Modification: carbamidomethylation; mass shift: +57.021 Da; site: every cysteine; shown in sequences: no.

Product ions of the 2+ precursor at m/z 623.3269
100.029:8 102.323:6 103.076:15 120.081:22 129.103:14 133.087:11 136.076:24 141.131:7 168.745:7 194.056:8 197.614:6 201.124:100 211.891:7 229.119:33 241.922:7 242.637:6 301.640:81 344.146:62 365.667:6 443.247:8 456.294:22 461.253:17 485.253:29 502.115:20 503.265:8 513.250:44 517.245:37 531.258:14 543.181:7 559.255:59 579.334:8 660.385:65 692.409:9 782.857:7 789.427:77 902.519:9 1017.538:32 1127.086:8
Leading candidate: DIDIEGFPALR - firm, 99%
Modifications: none
Molecular formula: C56H88N14O18
Precursor error: -0.7 ppm
Matched intensity: 47%
Backbone bonds with an ion: 5 of 10
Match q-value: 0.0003
Source protein: Transforming growth factor beta-1 proprotein (tgfb1, P16176)
Protein positions: 224-234
Organism: Xenopus laevis
Observed mass: 1244.639 Da
Peak identities: a2 = 201.124, y7 = 789.427, y6 = 660.385, b3 = 344.146, b2 = 229.119, y9 = 1017.538, imm F = 120.081, y4 = 456.294, y8 = 902.519, y8-17^2 = 443.247

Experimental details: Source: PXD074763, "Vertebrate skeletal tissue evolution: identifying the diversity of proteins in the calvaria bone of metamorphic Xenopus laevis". Species of origin: Xenopus laevis. The sample: material: calvaria bone (frontoparietal); time: stage NF60 (metamorphic tadpole). The protease here was trypsin. The instrument in this experiment was Q Exactive HF-X. Fragment m/z values are singly charged equivalents where a charge could be assigned, and as recorded otherwise.